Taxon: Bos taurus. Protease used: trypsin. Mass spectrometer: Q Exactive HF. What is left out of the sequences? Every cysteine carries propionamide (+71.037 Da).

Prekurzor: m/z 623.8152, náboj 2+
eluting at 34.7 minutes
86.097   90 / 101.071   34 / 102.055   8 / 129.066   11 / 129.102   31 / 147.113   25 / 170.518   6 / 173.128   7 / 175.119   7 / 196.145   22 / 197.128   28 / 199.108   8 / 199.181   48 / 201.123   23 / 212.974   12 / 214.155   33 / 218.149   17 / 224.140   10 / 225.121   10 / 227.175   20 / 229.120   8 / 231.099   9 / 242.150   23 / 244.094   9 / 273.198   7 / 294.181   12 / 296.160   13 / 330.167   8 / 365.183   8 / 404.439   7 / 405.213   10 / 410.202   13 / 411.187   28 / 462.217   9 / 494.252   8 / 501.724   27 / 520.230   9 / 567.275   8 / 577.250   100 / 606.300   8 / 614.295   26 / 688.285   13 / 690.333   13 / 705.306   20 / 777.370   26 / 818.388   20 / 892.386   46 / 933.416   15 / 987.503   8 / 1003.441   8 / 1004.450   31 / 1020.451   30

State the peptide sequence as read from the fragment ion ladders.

Neutral precursor mass: 1245.616 Da, from m/z 623.8152 at charge 2+.

y series read C-terminus first; origin at water plus a proton (19.018):
y1 175.119: +156.101 = R
y 520.230: +345.111 = a gap, left open
y 577.250: +57.020 = G
y 690.333: +113.083 = L/I
y 777.370: +87.037 = S
y 892.386: +115.016 = D
y 1020.451: +128.065 = Q
Gap from the last y ion to MH+: 226.17 = perhaps L/I + L/I

Combined: [226.17]QDSLG[345.111]R. These steps give only the mass of each gap. Mass does not tell L from I, so L stands for either.

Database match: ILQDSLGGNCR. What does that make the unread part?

226.17 = IL (calculated 226.168)
345.111 = GNC(+71.04) (calculated 345.111)
Calculated mass 1245.614 Da; observed 1245.616 Da.

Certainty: 0.99
Peaks accounted for:
| m/z | ion |
|---|---|
| 86.10 | L/I immonium |
| 101.07 | Q immonium |
| 173.13 | int. SL-CO |
| 175.12 | y1 |
| 199.18 | a2 |
| 201.12 | int. SL |
| 214.16 | int. LQ-CO |
| 227.18 | b2 |
| 242.15 | int. LQ |
| 244.09 | int. QD |
| 501.72 | y9-H2O 2+ |
| 520.23 | y4 |
| 567.28 | y10 2+ |
| 577.25 | y5 |
| 690.33 | y6 |
| 777.37 | y7 |
| 892.39 | y8 |
| 1003.44 | y9-NH3 |
| 1020.45 | y9 |